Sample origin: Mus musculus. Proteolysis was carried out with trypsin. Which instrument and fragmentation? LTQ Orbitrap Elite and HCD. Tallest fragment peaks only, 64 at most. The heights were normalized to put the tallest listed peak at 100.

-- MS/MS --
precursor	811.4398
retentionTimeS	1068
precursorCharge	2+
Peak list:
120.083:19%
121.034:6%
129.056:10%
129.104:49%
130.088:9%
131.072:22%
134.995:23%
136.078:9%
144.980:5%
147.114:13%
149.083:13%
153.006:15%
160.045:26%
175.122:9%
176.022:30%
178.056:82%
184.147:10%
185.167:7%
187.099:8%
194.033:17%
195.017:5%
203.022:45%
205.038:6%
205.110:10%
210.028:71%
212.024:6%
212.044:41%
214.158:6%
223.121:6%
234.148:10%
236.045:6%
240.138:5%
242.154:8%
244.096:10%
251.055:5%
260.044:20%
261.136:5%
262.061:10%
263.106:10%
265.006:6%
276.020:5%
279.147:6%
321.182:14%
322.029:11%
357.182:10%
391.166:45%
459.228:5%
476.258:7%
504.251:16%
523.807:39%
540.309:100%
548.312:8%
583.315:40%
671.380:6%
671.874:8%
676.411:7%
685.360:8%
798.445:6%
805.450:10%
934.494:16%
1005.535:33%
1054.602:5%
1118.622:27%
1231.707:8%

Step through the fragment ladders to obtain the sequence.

The precursor at m/z 811.4398, charge 2+, has a neutral mass of 1620.865 Da.

y ions: C-terminus first, starting mass water plus a proton (19.018):
y1 147.114: +128.096 = K
y2 234.148: +87.034 = S
y3 321.182: +87.034 = S
y5 548.312: +227.130 = a mass that would fit A + R, or L/I + N, or Q + V
y6 676.411: +128.099 = K
y7 805.450: +129.039 = E
y8 934.494: +129.044 = E
y9 1005.535: +71.041 = A
y10 1118.622: +113.087 = L/I
y11 1231.707: +113.085 = L/I
The last y ion falls 390.17 short of MH+, which corresponds to a gap, left open

From the N-terminus, the b series, with one proton (1.007) as its origin:
b2 263.106: +262.099 = a mass that would fit D + F, or M + M
b3 391.166: +128.060 = Q
b4 504.251: +113.085 = L/I

Reading, N- to C-terminus: {262.099}QLLAEEK{227.130}SSK (unresolved stretches are given as masses). L = Leu or Ile.

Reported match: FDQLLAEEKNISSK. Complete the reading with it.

- FD: calculated 262.095, observed 262.099
- NI: calculated 227.127, observed 227.130
The whole peptide comes to 1620.836 Da, against 1620.865 measured.

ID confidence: 90%
Fragment annotation: {"120.08": "imm. F", "129.10": "y1-18", "130.09": "y1-17", "147.11": "y1", "234.15": "y2", "263.11": "b2", "321.18": "y3", "357.18": "internal DQL", "391.17": "b3", "476.26": "a4", "504.25": "b4", "548.31": "y5", "671.38": "y12-18^2+", "671.87": "y12-17^2+", "676.41": "y6", "805.45": "y7", "934.49": "y8", "1005.54": "y9", "1118.62": "y10", "1231.71": "y11"}